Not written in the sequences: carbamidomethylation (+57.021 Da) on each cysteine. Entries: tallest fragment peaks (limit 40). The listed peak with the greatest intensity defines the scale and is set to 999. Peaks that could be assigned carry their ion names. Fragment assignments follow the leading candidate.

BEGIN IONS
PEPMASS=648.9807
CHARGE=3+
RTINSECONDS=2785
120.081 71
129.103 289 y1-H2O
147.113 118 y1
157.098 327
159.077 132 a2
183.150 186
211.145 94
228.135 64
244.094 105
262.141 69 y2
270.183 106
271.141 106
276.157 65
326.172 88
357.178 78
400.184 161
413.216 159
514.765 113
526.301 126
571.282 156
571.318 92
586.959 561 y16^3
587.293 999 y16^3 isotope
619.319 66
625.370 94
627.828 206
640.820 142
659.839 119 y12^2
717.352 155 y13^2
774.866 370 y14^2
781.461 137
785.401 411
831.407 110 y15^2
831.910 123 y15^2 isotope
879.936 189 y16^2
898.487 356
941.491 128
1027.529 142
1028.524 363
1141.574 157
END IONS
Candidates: {"DAPLDN(deam)GGSEITHYVIDK": "strong, 90%"}
Elemental formula: C84H129N21O32
Error: +4.6 ppm
From protein: Titin (TTN, Q8WZ42)
Position in protein: 16446-16463
Precursor neutral mass: 1943.920 Da
Residues the ladder does not order: D1-A2, G7-I16

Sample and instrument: Organism(s): Homo sapiens. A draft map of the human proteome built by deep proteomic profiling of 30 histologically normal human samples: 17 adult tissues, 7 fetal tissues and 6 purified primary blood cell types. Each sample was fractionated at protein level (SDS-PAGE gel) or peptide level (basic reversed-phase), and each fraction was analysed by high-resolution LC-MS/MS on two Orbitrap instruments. The sample: clinical group: histologically normal; time: adult; material: heart; extract: basic reversed-phase peptide fractionation; method: basic reversed-phase fractionation, LTQ Orbitrap Velos; fraction: 26. Fragmentation type: HCD.